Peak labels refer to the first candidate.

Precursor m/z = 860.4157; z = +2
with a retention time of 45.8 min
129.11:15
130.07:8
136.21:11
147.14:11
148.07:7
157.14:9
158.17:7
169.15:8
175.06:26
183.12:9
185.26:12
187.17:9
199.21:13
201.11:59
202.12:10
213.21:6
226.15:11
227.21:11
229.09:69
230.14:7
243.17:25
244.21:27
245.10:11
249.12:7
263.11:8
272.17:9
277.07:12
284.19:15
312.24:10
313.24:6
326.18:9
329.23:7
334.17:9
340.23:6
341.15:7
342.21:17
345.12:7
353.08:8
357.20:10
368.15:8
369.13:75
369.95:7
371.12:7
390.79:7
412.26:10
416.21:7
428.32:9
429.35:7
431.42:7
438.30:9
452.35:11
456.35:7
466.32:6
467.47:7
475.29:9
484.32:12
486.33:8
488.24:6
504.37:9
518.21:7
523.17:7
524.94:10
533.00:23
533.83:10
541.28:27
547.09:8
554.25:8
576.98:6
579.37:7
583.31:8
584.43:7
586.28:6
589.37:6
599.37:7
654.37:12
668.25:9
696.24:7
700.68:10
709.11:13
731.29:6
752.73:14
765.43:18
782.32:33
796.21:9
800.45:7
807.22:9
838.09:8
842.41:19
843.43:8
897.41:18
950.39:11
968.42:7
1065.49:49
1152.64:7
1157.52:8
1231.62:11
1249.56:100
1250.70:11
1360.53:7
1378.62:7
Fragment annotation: y1 +R = 175.06 | y2 +H = 312.24 | y3 +G = 369.13 | y4 +N[+0.9840] = 484.32 | y5 +G = 541.28 | y6 +L = 654.37 | y7 +Q = 782.32 | y8 +D = 897.41 | y9 +A = 968.42 | y10 +P = 1065.49 | y11 +S = 1152.64 | y11²⁺ = 576.98 | y12 +P = 1249.56 | y13 +E = 1378.62 | b2 +DL = 229.09 | b3 +L = 342.21 | y1-H2O = 157.14 | y5-H2O = 523.17 | y9-H2O = 950.39 | y12-H2O = 1231.62 | y13-H2O = 1360.53 | a2 = 201.11 | y3 iso1 = 369.95 | y12 iso1 = 1250.70
Putative peptide: DLLEPSPADQLGN[+0.9840]GHR
Confidence in the match: 0.98
Also possible: none found
Modified residues: deamidation on N13 | Formula: C72H114N22O27 | Calculated mass: 1718.8224 Da | Share of listed intensity explained: 45% | Bond coverage: 14 of 15 | Source protein: Ankyrin repeat and LEM domain-containing protein 2 (ANKLE2, Q86XL3) | Location: 773-788 | Taxon: Homo sapiens | Measured neutral mass: 1718.817 Da

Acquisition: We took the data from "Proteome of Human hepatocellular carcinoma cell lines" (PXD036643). Biological source: Homo sapiens. Conditions of this sample: run type: fraction series; strain: HCCLM3; material: cultured cells; health: hepatocellular carcinoma; medium: DMEM with 10% fetal bovine serum; extract: whole-cell lysate tryptic peptides, high-pH reversed-phase fractionated; fraction: 1. enzyme=trypsin. Acquired on Q Exactive HF with HCD. MS2 resolution: low (0.5 m/z tolerance).